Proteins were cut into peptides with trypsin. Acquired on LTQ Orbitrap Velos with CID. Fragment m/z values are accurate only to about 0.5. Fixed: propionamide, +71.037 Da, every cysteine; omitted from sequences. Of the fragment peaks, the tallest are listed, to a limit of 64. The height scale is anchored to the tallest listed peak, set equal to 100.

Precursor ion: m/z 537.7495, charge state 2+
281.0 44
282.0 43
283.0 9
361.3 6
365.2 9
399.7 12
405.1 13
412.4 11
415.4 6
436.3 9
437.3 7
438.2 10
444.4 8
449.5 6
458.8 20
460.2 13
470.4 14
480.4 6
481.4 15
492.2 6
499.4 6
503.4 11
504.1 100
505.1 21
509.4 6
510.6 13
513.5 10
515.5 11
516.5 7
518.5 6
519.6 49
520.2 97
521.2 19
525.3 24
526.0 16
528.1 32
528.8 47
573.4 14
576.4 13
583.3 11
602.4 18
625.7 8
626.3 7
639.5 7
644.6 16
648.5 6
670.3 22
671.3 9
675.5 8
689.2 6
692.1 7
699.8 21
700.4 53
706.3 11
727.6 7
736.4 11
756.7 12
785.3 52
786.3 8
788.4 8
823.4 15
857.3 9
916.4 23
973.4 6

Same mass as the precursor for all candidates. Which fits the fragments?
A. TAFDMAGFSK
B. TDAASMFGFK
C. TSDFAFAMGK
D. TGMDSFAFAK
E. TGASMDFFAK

D = TGMDSFAFAK.

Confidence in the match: 99%
Peak labels:
365.2 y3
405.1 b4
436.3 y4
458.8 y8^2
492.2 b5
528.8 parent-18^2
583.3 y5
670.3 y6
671.3 y6 isotope
692.1 b7-18
785.3 y7
786.3 y7 isotope
857.3 b8
916.4 y8
973.4 y9